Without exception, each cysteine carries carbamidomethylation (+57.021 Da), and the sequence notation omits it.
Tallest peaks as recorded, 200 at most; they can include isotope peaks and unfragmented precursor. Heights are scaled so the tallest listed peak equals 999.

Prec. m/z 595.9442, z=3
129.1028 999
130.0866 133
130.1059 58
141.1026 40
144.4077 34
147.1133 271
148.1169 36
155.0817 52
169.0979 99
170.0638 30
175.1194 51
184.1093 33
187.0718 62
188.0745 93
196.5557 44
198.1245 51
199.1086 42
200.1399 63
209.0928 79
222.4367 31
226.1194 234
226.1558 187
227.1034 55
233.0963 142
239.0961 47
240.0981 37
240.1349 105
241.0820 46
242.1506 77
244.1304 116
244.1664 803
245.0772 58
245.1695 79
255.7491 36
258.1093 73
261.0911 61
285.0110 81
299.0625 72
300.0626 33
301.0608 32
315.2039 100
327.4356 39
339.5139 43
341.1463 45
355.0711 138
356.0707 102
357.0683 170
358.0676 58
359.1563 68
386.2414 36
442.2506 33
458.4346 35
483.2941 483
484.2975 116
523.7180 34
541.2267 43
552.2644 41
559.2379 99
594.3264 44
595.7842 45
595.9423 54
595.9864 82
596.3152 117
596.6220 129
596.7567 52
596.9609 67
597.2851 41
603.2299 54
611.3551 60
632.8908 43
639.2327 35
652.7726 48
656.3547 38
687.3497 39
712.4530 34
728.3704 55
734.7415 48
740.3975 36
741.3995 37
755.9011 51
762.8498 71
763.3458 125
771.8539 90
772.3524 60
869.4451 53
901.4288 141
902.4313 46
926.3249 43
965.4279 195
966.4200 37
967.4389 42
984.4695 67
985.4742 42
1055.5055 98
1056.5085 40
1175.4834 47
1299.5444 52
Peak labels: 147.1133 y1 +K, 244.1664 y2 +P, 315.2039 y3 +A, 386.2414 y4 +A, 483.2941 y5 +P, 242.1506 y5 2+, 611.3551 y6 +Q, 740.3975 y7 +E, 869.4451 y8 +E, 984.4695 y9 +D, 1055.5055 y10 +A, 771.8539 y14 2+, 244.1304 b2 +DK, 359.1563 b3 +D, 603.2299 b5 +ED, 523.7180 b9 2+, 1175.4834 b10 +E, 129.1028 y1-H2O, 130.0866 y1-NH3, 226.1558 y2-H2O, 594.3264 y6-NH3, 967.4389 y9-NH3, 762.8498 y14-H2O 2+, 763.3458 y14-NH3 2+, 226.1194 b2-H2O, 227.1034 b2-NH3, 341.1463 b3-H2O, 595.9423 precursor 3+, 141.1026 int PA-CO, 169.0979 int PA, 187.0718 int AD, 200.1399 int KA, 240.0981 int EQ-H2O, 240.1349 int PAA, 245.0772 int DE, 258.1093 int EQ, 130.1059 y1-H2O isotope, 148.1169 y1 isotope, 245.1695 y2 isotope, 484.2975 y5 isotope, 772.3524 y14 2+ isotope, 985.4742 y9 isotope, 1056.5085 y10 isotope
Putative peptide: DKDEDKADEEQPAAPK (very strong, 99%)
Theoretical neutral mass: 1784.8065 Da
Error: +2.4 ppm
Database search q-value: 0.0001
Taxon: Sparus aurata
Order not fixed by the main ion series: D1-K2, E4-D5

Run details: The sample was sourced from Sparus aurata. Recorded for this sample: material: liver; trial: overcrowding; time: 54 days. Proteolytic enzyme: trypsin. Measured on Q Exactive.